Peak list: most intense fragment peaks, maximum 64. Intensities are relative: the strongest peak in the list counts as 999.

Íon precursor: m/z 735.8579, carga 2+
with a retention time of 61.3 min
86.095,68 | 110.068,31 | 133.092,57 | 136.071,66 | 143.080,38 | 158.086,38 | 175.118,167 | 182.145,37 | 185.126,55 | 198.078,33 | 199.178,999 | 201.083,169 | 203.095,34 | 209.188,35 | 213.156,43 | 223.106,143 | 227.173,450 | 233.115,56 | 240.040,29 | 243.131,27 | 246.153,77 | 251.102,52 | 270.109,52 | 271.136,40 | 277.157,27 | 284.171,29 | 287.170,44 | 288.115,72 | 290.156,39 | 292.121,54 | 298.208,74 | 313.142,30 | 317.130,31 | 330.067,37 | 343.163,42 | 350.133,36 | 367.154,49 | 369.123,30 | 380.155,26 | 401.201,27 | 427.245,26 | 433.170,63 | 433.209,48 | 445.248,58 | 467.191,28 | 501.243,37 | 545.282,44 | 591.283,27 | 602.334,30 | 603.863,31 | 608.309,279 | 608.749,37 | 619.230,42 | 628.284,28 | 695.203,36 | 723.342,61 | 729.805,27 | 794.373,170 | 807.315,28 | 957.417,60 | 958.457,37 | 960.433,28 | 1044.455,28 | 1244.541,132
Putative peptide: LLAESYADYQAAR, secure, 99%
PTMs: none; Molecular formula: C65H99N17O22; Calculated monoisotopic mass: 1469.7151 Da; Matched intensity: 64%; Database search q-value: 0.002; Precursor neutral mass: 1469.701 Da; Order not fixed by the main ion series: S5-Y6, Q10-A11
Annotated peaks:
86.095,68 [immonium L/I] | 110.068,31 [unassigned] | 133.092,57 [unassigned] | 136.071,66 [unassigned] | 143.080,38 [int(AA)] | 158.086,38 [unassigned] | 175.118,167 [y1] | 182.145,37 [unassigned] | 185.126,55 [int(LA)] | 198.078,33 [unassigned] | 199.178,999 [a2] | 201.083,169 [unassigned] | 203.095,34 [unassigned] | 209.188,35 [unassigned] | 213.156,43 [unassigned] | 223.106,143 [int(SY-CO)] | 227.173,450 [b2] | 233.115,56 [unassigned] | 240.040,29 [unassigned] | 243.131,27 [unassigned] | 246.153,77 [y2] | 251.102,52 [int(SY)] | 270.109,52 [unassigned] | 271.136,40 [int(QAA)] | 277.157,27 [unassigned] | 284.171,29 [unassigned] | 287.170,44 [unassigned] | 288.115,72 [int(AES)] | 290.156,39 [unassigned] | 292.121,54 [unassigned] | 298.208,74 [b3] | 313.142,30 [unassigned] | 317.130,31 [unassigned] | 330.067,37 [unassigned] | 343.163,42 [unassigned] | 350.133,36 [int(YAD)] | 367.154,49 [unassigned] | 369.123,30 [unassigned] | 380.155,26 [unassigned] | 401.201,27 [int(LAES)] | 427.245,26 [b4] | 433.170,63 [unassigned] | 433.209,48 [unassigned] | 445.248,58 [y4] | 467.191,28 [unassigned] | 501.243,37 [unassigned] | 545.282,44 [unassigned] | 591.283,27 [y5-NH3] | 602.334,30 [unassigned] | 603.863,31 [unassigned] | 608.309,279 [y5] | 608.749,37 [unassigned] | 619.230,42 [unassigned] | 628.284,28 [unassigned] | 695.203,36 [unassigned] | 723.342,61 [y6] | 729.805,27 [unassigned] | 794.373,170 [y7] | 807.315,28 [unassigned] | 957.417,60 [unassigned] | 958.457,37 [unassigned] | 960.433,28 [unassigned] | 1044.455,28 [y9] | 1244.541,132 [y11]

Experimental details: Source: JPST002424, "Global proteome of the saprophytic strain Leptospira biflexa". Leptospira biflexa cell proteins separated by SDS-PAGE; lanes cut into sections, in-gel digested, analysed by LC-MS/MS on a Q Exactive. Experimental condition: organism: Leptospira biflexa; strain: serovar Patoc strain Patoc 1 (Paris); fraction: gel section 5. The digest was prepared with trypsin. Instrument: Q Exactive.